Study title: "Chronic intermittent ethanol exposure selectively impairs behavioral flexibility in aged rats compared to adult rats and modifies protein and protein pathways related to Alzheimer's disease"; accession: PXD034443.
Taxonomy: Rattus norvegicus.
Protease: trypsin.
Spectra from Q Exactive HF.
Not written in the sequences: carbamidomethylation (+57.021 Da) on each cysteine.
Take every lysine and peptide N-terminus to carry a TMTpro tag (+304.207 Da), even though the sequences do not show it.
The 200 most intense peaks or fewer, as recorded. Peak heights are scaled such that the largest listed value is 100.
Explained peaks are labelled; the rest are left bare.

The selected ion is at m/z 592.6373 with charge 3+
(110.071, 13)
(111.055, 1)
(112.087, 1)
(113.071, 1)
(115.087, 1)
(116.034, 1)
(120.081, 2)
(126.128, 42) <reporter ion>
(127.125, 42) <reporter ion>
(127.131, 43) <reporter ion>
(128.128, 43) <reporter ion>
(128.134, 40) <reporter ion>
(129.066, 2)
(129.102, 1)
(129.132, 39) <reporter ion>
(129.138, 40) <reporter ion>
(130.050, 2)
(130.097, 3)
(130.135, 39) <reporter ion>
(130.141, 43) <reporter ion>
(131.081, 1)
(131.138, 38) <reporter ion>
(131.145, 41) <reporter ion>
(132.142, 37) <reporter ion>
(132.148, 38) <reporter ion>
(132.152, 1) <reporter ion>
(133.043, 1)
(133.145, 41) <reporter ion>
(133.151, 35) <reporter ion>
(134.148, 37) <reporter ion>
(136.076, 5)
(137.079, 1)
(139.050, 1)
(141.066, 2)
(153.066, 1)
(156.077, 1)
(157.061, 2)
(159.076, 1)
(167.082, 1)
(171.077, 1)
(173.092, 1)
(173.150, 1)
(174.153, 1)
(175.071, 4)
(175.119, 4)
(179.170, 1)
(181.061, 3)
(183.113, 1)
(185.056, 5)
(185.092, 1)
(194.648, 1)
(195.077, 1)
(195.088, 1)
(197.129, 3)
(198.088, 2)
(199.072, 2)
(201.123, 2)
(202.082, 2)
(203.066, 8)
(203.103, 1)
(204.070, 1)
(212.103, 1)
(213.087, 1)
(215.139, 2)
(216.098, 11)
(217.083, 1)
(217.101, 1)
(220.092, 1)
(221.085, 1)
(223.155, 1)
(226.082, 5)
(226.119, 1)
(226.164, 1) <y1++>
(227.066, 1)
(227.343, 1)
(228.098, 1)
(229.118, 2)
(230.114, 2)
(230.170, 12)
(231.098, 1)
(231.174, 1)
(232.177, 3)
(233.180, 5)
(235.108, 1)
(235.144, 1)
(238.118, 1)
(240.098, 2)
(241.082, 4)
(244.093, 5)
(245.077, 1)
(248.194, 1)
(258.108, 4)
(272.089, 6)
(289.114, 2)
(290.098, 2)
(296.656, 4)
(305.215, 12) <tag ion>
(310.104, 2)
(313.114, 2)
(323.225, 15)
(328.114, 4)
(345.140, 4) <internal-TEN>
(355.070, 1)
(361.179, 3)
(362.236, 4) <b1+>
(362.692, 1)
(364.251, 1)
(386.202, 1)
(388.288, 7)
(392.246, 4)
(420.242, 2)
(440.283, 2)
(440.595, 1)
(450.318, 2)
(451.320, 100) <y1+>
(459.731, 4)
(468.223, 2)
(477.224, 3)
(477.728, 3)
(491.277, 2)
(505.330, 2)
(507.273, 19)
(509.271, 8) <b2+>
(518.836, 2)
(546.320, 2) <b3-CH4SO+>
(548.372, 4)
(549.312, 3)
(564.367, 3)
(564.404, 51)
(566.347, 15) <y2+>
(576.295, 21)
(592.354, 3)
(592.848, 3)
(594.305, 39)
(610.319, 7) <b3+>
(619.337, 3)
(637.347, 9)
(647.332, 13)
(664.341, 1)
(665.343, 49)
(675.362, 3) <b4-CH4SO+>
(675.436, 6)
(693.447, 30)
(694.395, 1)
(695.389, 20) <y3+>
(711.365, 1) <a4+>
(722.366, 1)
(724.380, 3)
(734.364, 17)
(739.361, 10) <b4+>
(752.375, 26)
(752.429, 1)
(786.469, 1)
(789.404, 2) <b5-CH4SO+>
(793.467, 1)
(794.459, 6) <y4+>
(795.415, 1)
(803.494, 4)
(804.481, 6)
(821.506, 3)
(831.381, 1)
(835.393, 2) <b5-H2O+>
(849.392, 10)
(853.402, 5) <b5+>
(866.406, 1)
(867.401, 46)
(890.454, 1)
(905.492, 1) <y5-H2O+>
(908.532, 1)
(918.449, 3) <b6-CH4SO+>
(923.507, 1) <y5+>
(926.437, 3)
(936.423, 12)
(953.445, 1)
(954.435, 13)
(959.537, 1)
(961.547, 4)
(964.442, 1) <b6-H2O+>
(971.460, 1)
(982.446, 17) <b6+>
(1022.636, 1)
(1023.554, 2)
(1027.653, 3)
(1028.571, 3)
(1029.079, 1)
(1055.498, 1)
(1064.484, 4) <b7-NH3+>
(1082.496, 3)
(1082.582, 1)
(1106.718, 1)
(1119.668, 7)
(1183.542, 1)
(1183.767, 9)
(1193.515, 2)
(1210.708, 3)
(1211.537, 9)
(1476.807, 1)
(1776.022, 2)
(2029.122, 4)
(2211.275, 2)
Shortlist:
- GM[Oxidation]TENEVEDK 0.99
Mods: oxidation on M2 | Chemical formula: C61[13C]14H124N14[15N]4O28S | Calculated monoisotopic mass: 1774.8904 Da | Share of listed intensity explained: 55% | Bonds covered: 9 of 9 | Measured neutral mass: 1774.890 Da | Residues whose order the peaks leave open: none